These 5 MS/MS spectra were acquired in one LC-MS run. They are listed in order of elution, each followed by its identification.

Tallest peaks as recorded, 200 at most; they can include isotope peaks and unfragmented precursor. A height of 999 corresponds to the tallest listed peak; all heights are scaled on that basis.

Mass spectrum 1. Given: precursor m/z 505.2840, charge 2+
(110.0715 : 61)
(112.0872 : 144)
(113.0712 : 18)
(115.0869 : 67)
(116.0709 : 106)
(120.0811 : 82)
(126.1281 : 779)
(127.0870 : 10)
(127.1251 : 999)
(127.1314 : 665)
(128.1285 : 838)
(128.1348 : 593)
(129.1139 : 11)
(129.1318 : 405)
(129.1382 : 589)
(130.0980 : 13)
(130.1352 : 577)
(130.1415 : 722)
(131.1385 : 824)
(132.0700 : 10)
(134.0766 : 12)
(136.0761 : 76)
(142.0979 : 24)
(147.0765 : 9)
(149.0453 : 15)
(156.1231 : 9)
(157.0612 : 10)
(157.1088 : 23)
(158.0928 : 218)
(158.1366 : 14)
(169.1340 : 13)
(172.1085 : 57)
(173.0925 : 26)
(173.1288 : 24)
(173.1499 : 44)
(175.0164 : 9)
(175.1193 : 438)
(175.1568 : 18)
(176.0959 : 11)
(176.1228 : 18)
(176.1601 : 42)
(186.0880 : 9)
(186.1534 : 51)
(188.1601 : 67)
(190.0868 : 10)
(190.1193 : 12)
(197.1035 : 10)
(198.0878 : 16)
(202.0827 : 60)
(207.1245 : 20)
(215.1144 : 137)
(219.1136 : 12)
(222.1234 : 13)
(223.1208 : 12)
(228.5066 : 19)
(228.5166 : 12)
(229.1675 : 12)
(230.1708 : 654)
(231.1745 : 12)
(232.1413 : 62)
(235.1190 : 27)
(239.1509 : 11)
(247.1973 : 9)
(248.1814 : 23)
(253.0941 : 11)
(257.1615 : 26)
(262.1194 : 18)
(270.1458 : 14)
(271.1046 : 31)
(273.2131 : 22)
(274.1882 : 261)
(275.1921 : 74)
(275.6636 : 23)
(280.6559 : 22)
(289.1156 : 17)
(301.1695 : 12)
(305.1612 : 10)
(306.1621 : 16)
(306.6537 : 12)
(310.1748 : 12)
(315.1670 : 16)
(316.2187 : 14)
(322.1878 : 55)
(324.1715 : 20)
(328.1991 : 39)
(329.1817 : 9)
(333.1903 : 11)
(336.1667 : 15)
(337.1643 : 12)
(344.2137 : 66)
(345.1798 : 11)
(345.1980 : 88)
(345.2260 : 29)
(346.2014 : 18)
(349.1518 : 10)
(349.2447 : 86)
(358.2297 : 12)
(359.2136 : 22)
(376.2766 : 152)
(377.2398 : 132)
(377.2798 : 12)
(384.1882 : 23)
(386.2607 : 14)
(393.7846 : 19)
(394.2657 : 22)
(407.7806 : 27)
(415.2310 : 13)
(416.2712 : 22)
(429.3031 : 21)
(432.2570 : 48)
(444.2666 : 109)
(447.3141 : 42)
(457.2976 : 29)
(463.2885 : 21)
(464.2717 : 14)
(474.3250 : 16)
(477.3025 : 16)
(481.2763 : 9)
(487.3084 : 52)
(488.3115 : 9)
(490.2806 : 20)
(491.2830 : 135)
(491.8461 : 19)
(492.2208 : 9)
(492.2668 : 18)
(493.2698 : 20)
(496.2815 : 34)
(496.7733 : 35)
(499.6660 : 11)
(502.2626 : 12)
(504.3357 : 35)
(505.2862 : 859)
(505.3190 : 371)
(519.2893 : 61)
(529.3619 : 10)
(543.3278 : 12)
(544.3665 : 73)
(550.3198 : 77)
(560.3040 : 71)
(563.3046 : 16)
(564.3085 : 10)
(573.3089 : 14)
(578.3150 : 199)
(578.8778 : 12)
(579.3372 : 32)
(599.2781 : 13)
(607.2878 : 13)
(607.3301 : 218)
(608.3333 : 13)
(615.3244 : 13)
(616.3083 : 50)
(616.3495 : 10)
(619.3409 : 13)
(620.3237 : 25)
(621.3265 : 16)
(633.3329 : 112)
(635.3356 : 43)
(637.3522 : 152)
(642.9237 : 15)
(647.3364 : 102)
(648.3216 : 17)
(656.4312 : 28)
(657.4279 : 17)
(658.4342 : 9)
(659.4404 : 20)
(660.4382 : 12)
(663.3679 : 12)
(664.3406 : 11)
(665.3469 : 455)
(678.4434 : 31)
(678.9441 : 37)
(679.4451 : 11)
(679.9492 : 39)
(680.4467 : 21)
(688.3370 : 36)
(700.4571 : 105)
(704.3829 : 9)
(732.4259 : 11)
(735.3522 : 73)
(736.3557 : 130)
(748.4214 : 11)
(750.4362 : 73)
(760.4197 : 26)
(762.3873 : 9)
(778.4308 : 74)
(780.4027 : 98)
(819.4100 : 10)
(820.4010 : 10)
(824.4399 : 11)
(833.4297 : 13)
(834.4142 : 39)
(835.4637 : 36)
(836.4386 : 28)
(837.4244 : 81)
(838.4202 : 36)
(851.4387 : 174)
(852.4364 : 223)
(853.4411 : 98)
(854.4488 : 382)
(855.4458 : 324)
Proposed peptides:
  (+229.16)-FNSSIGR	99%
Error: -2.1 ppm | Share of listed intensity explained: 67%
Assigned peaks:
imm R-NH3: 112.0872
imm F: 120.0811
reporter: 126.1281
reporter: 127.1251
reporter: 127.1314
reporter: 128.1285
reporter: 128.1348
imm R: 129.1139
reporter: 129.1318
reporter: 129.1382
reporter: 130.1352
reporter: 130.1415
reporter: 131.1385
y1-H2O+: 157.1088
y1-NH3+: 158.0928
y1+: 175.1193
y1+ 13C: 176.1228
y2-NH3+: 215.1144
cleaved tag: 230.1708
cleaved tag 13C: 231.1745
y2+: 232.1413
internal-NSS-H2O: 271.1046
internal-NSS: 289.1156
y3-NH3+: 328.1991
internal-SSIG: 345.1798
y3+: 345.2260
a1+: 349.2447
b1+: 377.2398
y4-NH3+: 415.2310
y4+: 432.2570
a2+: 463.2885
b2+: 491.2830
p-H2O++: 496.2815
p-NH3++: 496.7733
y5-NH3+: 502.2626
p++: 505.2862
y5+: 519.2893
a3+: 550.3198
b3-H2O+: 560.3040
b3+: 578.3150
y6-H2O+: 615.3244
y6-NH3+: 616.3083
y6+: 633.3329
a4+: 637.3522
b4-H2O+: 647.3364
b4-NH3+: 648.3216
b4+: 665.3469
a5+: 750.4362
b5-H2O+: 760.4197
b5+: 778.4308

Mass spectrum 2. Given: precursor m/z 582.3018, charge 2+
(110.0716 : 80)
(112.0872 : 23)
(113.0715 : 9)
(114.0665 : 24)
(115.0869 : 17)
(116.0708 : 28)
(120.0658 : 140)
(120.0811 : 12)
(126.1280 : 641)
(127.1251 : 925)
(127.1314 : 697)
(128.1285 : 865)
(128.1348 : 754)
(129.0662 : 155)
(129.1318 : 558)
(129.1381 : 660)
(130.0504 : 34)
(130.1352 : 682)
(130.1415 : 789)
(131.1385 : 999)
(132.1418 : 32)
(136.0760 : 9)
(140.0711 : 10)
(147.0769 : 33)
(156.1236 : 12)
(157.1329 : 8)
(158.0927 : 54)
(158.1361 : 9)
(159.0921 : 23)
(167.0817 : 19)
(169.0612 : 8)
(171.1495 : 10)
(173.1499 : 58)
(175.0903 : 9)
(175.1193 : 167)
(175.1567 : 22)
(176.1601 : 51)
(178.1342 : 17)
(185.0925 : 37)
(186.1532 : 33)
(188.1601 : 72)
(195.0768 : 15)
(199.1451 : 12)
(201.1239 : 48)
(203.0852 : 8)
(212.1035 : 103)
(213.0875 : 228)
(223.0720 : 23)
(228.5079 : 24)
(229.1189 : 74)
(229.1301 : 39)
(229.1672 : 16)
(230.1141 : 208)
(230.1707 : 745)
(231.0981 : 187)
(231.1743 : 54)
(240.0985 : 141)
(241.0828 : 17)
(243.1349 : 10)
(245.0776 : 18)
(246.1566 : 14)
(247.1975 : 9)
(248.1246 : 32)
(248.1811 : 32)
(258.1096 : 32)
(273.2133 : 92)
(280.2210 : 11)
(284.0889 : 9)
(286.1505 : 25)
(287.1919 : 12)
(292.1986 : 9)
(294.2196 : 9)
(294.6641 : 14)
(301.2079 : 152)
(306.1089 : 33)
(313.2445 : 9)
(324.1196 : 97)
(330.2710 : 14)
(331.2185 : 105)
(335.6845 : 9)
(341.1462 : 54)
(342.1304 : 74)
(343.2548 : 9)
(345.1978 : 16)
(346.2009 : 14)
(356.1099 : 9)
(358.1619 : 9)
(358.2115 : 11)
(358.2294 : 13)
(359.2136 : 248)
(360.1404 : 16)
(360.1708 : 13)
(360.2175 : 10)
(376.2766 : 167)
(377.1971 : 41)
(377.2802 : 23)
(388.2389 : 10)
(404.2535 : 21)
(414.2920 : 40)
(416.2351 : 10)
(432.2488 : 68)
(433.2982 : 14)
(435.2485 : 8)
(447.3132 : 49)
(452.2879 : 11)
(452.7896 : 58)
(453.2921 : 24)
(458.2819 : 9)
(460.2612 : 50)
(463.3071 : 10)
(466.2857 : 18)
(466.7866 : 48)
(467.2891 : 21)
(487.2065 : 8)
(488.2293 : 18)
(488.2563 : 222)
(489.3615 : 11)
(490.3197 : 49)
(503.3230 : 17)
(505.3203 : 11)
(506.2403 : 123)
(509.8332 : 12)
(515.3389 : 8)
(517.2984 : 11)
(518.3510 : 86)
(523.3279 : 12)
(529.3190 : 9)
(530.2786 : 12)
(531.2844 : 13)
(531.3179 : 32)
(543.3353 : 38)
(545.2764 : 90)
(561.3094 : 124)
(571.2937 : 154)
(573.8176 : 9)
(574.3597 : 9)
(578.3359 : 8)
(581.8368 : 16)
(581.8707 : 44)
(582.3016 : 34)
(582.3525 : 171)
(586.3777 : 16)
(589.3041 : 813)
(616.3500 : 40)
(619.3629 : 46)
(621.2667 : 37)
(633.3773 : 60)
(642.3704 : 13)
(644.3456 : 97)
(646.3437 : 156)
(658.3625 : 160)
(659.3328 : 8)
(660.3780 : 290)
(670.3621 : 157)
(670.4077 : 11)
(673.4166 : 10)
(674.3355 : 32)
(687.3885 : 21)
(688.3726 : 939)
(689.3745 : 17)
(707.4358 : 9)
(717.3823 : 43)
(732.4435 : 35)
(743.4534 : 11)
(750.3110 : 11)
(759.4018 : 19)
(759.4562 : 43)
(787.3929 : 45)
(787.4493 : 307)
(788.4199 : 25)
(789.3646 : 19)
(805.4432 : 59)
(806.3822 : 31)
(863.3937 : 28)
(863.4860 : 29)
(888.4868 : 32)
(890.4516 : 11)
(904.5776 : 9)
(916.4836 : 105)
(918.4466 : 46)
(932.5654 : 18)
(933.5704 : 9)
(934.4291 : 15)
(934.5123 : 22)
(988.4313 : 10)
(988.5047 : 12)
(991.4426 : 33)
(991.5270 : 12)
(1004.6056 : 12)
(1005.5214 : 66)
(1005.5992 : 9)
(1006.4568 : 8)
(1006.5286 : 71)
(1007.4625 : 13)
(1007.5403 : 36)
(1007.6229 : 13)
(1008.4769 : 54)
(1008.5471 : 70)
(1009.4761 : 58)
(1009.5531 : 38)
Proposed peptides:
  (+229.16)-AIEDEMAR	90%
Error: +3.0 ppm | Share of listed intensity explained: 52%
Assigned peaks:
imm R-NH3: 112.0872
reporter: 126.1280
reporter: 127.1251
reporter: 127.1314
reporter: 128.1285
reporter: 128.1348
reporter: 129.1318
reporter: 129.1381
reporter: 130.1352
reporter: 130.1415
reporter: 131.1385
reporter 13C: 132.1418
y1-NH3+: 158.0927
y1+: 175.1193
y2-NH3+: 229.1301
cleaved tag: 230.1707
cleaved tag 13C: 231.1743
y2+: 246.1566
a1+: 273.2133
b1+: 301.2079
y3-NH3+: 360.1708
y3+: 377.1971
b2+: 414.2920
y4-H2O+: 488.2293
y4+: 506.2403
a3+: 515.3389
b3+: 543.3353
p++: 582.3016
y5+: 621.2667
b4+: 658.3625
y6+: 750.3110
y7+: 863.3937
a6+: 890.4516
b6+: 918.4466

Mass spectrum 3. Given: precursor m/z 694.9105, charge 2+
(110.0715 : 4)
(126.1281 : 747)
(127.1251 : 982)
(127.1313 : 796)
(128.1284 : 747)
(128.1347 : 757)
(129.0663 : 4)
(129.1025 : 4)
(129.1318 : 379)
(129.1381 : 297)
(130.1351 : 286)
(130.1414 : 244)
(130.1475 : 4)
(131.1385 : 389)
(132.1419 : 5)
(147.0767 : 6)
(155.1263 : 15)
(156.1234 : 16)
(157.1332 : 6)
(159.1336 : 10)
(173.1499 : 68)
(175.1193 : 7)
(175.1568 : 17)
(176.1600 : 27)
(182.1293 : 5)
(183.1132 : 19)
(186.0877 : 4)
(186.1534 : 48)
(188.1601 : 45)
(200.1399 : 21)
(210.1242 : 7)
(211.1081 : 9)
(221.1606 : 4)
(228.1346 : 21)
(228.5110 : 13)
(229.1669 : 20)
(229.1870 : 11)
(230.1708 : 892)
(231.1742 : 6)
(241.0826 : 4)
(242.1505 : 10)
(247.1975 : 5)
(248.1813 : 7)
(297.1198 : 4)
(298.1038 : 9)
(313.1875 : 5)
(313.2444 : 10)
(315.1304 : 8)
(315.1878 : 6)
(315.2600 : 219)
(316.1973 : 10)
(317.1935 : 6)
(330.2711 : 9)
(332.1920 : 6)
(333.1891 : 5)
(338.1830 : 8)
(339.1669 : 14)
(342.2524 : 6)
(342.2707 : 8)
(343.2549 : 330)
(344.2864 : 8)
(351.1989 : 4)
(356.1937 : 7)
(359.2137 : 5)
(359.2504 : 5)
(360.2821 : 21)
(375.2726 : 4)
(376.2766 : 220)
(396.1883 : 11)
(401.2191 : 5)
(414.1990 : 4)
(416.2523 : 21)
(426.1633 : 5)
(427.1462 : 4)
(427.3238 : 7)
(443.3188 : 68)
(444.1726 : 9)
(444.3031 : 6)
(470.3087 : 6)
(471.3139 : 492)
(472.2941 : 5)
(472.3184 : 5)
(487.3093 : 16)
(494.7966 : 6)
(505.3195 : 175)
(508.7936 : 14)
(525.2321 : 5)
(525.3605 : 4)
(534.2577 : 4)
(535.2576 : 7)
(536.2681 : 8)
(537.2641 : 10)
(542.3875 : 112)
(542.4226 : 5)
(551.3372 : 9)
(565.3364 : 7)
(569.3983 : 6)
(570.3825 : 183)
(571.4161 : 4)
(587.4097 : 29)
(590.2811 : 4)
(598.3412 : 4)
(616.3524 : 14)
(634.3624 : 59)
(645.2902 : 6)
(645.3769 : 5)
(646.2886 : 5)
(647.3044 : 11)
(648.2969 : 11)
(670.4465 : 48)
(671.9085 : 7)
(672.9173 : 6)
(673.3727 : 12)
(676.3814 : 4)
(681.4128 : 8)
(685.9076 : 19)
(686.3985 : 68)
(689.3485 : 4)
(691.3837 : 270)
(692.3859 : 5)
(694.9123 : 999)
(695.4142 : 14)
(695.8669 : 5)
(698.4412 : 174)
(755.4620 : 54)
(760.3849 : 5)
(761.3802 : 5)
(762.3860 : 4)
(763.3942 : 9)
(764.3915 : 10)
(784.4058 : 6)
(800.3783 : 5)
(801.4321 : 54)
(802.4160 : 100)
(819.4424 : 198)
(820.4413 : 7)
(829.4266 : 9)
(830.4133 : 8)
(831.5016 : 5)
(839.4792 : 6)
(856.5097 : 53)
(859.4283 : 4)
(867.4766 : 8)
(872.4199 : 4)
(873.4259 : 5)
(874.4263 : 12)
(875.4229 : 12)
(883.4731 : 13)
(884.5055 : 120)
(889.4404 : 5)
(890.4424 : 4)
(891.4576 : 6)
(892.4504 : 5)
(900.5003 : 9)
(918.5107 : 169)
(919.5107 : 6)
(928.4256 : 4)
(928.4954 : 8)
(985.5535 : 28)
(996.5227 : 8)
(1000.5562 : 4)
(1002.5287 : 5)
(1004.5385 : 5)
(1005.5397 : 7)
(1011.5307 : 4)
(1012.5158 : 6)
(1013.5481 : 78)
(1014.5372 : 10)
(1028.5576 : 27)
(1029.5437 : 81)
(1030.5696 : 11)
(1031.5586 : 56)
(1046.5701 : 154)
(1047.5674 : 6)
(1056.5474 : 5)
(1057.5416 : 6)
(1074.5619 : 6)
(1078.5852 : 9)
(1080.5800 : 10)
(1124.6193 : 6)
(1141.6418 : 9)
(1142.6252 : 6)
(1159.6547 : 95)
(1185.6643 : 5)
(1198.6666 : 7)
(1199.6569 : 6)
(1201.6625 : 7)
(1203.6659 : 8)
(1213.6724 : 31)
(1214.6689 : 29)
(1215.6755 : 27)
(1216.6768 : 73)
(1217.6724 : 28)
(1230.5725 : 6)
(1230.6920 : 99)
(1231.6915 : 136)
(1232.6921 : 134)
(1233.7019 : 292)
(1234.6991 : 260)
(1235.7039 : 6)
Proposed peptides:
  (+229.16)-LQVQGEEK(+229.16)	99%
Error: -0.9 ppm | Share of listed intensity explained: 83%
Assigned peaks:
reporter: 126.1281
reporter: 127.1251
reporter: 127.1313
reporter: 128.1284
reporter: 128.1347
reporter: 129.1318
reporter: 129.1381
reporter: 130.1351
reporter: 130.1414
reporter: 130.1475
reporter: 131.1385
reporter 13C: 132.1419
internal-QG: 186.0877
internal-QV-CO: 200.1399
internal-QV: 228.1346
cleaved tag: 230.1708
cleaved tag 13C: 231.1742
internal-QGE-H2O: 297.1198
internal-QGE: 315.1304
a1+: 315.2600
b1+: 343.2549
internal-QVQ: 356.1937
y1-NH3+: 359.2504
y1+: 376.2766
y5-H2O++: 401.2191
internal-VQGE: 414.1990
a2+: 443.3188
internal-QGEE: 444.1726
b2+: 471.3139
b2+ 13C: 472.3184
y2-H2O+: 487.3093
y2+: 505.3195
a3+: 542.3875
b3+: 570.3825
y3-H2O+: 616.3524
y3+: 634.3624
a4+: 670.4465
y4-H2O+: 673.3727
b4-NH3+: 681.4128
p-H2O++: 685.9076
p-NH3++: 686.3985
y4+: 691.3837
y4+ 13C: 692.3859
p++: 694.9123
p++ 13C: 695.4142
b4+: 698.4412
b5+: 755.4620
y5-H2O+: 801.4321
y5-NH3+: 802.4160
y5+: 819.4424
y5+ 13C: 820.4413
a6+: 856.5097
b6-NH3+: 867.4766
b6+: 884.5055
y6-H2O+: 900.5003
y6+: 918.5107
y6+ 13C: 919.5107
a7+: 985.5535
b7-NH3+: 996.5227
b7+: 1013.5481
y7-H2O+: 1028.5576
y7-NH3+: 1029.5437
y7+: 1046.5701
y7+ 13C: 1047.5674

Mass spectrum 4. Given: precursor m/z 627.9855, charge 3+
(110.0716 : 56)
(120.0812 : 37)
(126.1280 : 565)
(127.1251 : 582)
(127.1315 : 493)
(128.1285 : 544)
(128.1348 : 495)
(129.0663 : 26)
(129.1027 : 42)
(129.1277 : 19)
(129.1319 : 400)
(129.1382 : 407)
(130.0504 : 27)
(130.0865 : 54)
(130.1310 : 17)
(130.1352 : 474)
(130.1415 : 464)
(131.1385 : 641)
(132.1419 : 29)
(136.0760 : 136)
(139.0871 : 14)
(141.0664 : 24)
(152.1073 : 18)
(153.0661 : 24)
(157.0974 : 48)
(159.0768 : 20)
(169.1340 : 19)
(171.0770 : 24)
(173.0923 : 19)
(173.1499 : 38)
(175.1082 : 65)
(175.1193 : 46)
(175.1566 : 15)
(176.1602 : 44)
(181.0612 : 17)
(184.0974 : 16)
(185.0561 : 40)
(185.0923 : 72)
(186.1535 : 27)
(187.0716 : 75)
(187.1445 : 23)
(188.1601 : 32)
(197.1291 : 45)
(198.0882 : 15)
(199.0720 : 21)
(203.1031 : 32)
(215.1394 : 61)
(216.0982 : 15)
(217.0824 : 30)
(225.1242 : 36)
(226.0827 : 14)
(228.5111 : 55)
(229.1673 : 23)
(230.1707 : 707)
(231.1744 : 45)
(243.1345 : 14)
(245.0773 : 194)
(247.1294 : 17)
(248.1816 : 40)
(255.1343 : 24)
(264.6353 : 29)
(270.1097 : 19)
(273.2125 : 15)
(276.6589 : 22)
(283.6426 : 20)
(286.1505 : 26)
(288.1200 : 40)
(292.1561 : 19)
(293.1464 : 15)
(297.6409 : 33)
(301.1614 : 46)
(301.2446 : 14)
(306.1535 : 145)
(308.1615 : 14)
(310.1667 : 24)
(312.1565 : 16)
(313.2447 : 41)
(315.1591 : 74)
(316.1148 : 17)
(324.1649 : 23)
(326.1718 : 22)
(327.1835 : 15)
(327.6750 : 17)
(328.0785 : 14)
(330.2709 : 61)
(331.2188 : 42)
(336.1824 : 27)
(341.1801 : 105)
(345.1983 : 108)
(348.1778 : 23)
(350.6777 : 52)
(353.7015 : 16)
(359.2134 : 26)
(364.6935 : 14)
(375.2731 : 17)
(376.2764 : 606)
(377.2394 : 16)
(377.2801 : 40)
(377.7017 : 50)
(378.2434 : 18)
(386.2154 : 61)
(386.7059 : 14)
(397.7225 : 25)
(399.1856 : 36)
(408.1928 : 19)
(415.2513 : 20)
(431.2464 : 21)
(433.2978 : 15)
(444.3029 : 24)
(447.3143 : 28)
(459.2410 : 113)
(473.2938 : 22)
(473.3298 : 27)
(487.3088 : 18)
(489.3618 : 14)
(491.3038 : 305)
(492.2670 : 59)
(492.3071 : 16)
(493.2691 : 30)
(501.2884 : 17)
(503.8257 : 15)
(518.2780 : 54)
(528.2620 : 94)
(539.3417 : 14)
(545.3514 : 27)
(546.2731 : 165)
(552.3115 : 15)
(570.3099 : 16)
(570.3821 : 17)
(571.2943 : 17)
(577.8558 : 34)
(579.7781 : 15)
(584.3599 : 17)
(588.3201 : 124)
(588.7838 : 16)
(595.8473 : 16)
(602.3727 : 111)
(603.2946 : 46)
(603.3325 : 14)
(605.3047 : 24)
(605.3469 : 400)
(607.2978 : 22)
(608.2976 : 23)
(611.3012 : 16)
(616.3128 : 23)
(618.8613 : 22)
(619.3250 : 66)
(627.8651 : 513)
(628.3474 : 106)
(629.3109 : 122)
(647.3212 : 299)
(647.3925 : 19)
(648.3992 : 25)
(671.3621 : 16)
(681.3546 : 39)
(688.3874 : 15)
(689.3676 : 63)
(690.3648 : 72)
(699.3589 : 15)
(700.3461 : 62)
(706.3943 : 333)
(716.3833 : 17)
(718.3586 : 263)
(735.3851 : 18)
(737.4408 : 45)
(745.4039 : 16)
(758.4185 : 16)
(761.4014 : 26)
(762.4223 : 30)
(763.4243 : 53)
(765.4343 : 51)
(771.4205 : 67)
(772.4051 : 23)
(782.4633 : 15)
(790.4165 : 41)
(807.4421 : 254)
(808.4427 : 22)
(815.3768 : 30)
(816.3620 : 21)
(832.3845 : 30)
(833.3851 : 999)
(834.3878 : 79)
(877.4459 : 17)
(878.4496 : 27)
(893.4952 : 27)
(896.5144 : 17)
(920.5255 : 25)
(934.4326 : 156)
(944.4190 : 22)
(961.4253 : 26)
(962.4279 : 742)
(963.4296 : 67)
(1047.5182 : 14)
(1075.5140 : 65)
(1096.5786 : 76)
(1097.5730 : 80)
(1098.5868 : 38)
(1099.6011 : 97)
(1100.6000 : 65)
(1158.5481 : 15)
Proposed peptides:
  (+229.16)-DNSTADELTTNDK(+229.16)	99%
Error: -1.2 ppm | Share of listed intensity explained: 72%
Assigned peaks:
reporter: 126.1280
reporter: 127.1251
reporter: 127.1315
reporter: 128.1285
reporter: 128.1348
reporter: 129.1277
reporter: 129.1319
reporter: 129.1382
reporter: 130.1310
reporter: 130.1352
reporter: 130.1415
reporter: 131.1385
reporter 13C: 132.1419
internal-AD-CO: 159.0768
internal-TA: 173.0923
internal-TT-CO: 175.1082
internal-TT-H2O: 185.0923
internal-AD: 187.0716
internal-LT-CO: 187.1445
internal-LT-H2O: 197.1291
internal-TN-H2O: 198.0882
internal-TT: 203.1031
internal-LT: 215.1394
internal-TN: 216.0982
internal-DE-CO: 217.0824
internal-EL-H2O: 225.1242
cleaved tag: 230.1707
cleaved tag 13C: 231.1744
internal-EL: 243.1345
internal-DE: 245.0773
internal-TAD-H2O: 270.1097
internal-TAD: 288.1200
internal-ADE: 316.1148
b1+: 345.1983
y4++: 353.7015
y1+: 376.2764
y1+ 13C: 377.2801
a2+: 431.2464
b2+: 459.2410
y2-H2O+: 473.2938
y2+: 491.3038
y2+ 13C: 492.3071
a3+: 518.2780
b3-H2O+: 528.2620
b3+: 546.2731
y3-NH3+: 588.3201
y3+: 605.3469
a4+: 619.3250
b4+: 647.3212
y4-H2O+: 688.3874
y4-NH3+: 689.3676
a5+: 690.3648
b5-H2O+: 700.3461
y4+: 706.3943
b5+: 718.3586
y5-NH3+: 790.4165
y5+: 807.4421
y5+ 13C: 808.4427
b6-H2O+: 815.3768
b6-NH3+: 816.3620
b6+: 833.3851
b6+ 13C: 834.3878
y6+: 920.5255
a7+: 934.4326
b7-H2O+: 944.4190
b7+: 962.4279
b7+ 13C: 963.4296
a8+: 1047.5182
b8+: 1075.5140
b9-H2O+: 1158.5481

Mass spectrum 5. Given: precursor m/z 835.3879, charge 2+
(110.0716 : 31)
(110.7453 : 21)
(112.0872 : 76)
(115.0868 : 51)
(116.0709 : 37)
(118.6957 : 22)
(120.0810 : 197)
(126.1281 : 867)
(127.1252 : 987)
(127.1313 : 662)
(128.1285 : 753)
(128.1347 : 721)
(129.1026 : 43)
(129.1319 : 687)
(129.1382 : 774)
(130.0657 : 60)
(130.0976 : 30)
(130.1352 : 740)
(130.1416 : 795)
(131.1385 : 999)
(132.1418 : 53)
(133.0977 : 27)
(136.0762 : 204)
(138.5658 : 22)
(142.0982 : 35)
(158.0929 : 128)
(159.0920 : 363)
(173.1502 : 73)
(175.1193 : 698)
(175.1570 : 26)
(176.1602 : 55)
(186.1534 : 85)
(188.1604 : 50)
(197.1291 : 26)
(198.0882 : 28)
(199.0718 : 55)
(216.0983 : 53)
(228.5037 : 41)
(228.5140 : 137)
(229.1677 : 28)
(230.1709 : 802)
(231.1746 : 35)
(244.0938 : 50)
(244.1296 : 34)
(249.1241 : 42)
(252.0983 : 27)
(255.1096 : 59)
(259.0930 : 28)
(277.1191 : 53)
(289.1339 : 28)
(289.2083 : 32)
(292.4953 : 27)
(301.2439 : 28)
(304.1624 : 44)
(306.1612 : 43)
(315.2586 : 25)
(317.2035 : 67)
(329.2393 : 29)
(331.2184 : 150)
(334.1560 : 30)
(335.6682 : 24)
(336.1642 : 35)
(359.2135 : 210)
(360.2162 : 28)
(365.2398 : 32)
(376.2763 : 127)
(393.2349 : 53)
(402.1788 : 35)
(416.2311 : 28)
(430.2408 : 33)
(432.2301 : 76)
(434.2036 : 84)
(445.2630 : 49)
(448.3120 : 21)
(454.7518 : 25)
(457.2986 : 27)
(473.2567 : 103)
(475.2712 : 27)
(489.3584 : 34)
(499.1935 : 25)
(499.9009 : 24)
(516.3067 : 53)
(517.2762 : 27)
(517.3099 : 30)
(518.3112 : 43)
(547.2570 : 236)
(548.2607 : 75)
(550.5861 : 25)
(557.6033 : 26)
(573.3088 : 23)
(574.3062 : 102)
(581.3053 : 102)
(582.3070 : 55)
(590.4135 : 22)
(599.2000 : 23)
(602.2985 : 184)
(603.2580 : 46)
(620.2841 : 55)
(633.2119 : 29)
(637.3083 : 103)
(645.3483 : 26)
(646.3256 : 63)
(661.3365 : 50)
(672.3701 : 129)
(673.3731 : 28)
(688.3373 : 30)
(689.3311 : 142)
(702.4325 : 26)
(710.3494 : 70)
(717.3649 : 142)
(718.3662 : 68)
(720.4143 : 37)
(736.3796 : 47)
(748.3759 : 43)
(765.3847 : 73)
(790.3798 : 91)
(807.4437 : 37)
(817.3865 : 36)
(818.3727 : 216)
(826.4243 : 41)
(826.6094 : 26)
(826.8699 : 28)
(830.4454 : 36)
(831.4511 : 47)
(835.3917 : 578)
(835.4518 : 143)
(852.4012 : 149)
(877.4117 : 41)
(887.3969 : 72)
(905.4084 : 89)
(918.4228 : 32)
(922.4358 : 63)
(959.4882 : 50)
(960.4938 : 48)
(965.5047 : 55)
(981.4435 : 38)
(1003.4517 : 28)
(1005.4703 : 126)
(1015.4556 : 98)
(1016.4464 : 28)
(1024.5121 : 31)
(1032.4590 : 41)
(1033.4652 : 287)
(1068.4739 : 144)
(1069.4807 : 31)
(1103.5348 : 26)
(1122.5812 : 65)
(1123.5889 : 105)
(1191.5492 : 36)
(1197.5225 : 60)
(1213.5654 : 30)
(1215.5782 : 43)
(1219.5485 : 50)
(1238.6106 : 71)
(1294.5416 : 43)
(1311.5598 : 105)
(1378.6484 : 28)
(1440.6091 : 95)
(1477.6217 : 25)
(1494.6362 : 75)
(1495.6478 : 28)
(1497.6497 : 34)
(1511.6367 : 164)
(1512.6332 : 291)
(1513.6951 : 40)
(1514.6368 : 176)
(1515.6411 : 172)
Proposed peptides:
  (+229.16)-ENESESQWFER	99%
Error: +1.8 ppm | Share of listed intensity explained: 71%
Assigned peaks:
imm R-NH3: 112.0872
imm F: 120.0810
reporter: 126.1281
reporter: 127.1252
reporter: 127.1313
reporter: 128.1285
reporter: 128.1347
reporter: 129.1319
reporter: 129.1382
reporter: 130.1352
reporter: 130.1416
reporter: 131.1385
reporter 13C: 132.1418
y1-NH3+: 158.0929
imm W: 159.0920
y1+: 175.1193
internal-SQ-H2O: 198.0882
internal-SQ: 216.0983
cleaved tag: 230.1709
cleaved tag 13C: 231.1746
internal-NE: 244.0938
internal-FE-CO: 249.1241
internal-FE: 277.1191
y2+: 304.1624
internal-WF-CO: 306.1612
a1+: 331.2184
internal-WF: 334.1560
b1+: 359.2135
b1+ 13C: 360.2162
internal-SQW: 402.1788
y3-NH3+: 434.2036
a2+: 445.2630
b2+: 473.2567
a3+: 574.3062
b3+: 602.2985
y4-NH3+: 620.2841
y4+: 637.3083
a4+: 661.3365
b4+: 689.3311
a5+: 790.3798
b5+: 818.3727
p-NH3++: 826.8699
p++: 835.3917
y6+: 852.4012
a6+: 877.4117
b6-H2O+: 887.3969
b6+: 905.4084
y7+: 981.4435
a7+: 1005.4703
b7-H2O+: 1015.4556
b7-NH3+: 1016.4464
b7+: 1033.4652
y8+: 1068.4739
y8+ 13C: 1069.4807
a8+: 1191.5492
y9+: 1197.5225
b8+: 1219.5485
y10-NH3+: 1294.5416
y10+: 1311.5598

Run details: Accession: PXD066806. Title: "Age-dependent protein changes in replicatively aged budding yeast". This one is from Saccharomyces cerevisiae. Experimental condition: strain: BY4743 (diploid); material: isolated nuclei. Proteins were subjected to digestion with trypsin. The spectra were recorded on Q Exactive.